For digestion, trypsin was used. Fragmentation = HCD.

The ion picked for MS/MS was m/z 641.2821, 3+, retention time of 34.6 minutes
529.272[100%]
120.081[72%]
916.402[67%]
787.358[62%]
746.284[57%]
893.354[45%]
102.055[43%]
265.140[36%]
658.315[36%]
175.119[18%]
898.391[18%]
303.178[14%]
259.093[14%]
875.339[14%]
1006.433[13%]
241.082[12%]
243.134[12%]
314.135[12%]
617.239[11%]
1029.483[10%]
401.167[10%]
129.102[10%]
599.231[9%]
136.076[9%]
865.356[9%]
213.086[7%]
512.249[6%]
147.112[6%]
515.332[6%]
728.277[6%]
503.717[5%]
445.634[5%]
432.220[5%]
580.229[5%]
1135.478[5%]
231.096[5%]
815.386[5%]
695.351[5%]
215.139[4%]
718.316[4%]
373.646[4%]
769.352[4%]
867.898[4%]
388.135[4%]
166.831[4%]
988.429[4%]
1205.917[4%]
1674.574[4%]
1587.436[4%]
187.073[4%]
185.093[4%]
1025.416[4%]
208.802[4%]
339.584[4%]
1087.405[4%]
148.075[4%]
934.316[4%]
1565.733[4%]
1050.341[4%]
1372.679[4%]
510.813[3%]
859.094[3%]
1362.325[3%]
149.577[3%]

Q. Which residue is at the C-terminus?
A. R, that is, arginine.

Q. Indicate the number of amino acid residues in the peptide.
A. Its length is 16 residues.

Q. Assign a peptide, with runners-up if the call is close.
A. PSESSEEFLEEEPEQR (confident)

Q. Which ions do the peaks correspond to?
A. 102.055 -> imm(E); 120.081 -> imm(F); 175.119 -> y1; 185.093 -> b2; 215.139 -> int. LE-CO; 231.096 -> int. EE-CO; 241.082 -> int. EE-H2O; 243.134 -> int. LE; 259.093 -> int. EE; 265.140 -> y4²⁺; 303.178 -> y2; 314.135 -> b3; 388.135 -> int. EEE; 401.167 -> b4; 432.220 -> y3; 512.249 -> y4-NH3; 529.272 -> y4; 599.231 -> b6-H2O; 617.239 -> b6; 658.315 -> y5; 728.277 -> b7-H2O; 746.284 -> b7; 769.352 -> y6-H2O; 787.358 -> y6; 865.356 -> a8; 875.339 -> b8-H2O; 893.354 -> b8; 898.391 -> y7-H2O; 916.402 -> y7; 988.429 -> b9-H2O; 1006.433 -> b9; 1029.483 -> y8; 1135.478 -> b10

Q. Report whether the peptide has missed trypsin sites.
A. No site was missed.

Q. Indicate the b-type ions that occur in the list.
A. b2, b3, b4, b6, b7, b8, b9 and b10.

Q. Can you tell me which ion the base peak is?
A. The identity of the m/z 529.272 peak is y4: the last 4 residues (PEQR), charge 1+.